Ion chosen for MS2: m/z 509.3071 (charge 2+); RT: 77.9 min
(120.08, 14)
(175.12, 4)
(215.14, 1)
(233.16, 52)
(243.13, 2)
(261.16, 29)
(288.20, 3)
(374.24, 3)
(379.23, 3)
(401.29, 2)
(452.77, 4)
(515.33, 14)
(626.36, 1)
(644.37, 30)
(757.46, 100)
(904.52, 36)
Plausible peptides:
* IFLENIIR, very strong
Modified residues: none | Formula: C48H80N12O12 | Monoisotopic mass: 1016.6019 Da | Precursor mass error: -2.2 ppm | Cleavages seen: 7 of 7 | Observed mass: 1016.600 Da | Residues the ladder does not order: none
Fragment assignments: {"imm F": 120.08, "y1": 175.12, "LE-CO internal": 215.14, "a2": 233.16, "LE internal": 243.13, "b2": 261.16, "y2": 288.20, "b3": 374.24, "y6^2": 379.23, "y3": 401.29, "y7^2": 452.77, "y4": 515.33, "y5-H2O": 626.36, "y5": 644.37, "y6": 757.46, "y7": 904.52}

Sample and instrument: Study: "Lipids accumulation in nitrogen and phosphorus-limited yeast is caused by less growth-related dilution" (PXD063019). Species in the dataset: Yarrowia lipolytica and Rhodotorula toruloides. Experimental condition: strain: IFO0880; material: cells; method: label-free data-dependent acquisition, Orbitrap Fusion Lumos. The proteins had been digested by trypsin. The technique used to fragment the peptides was HCD.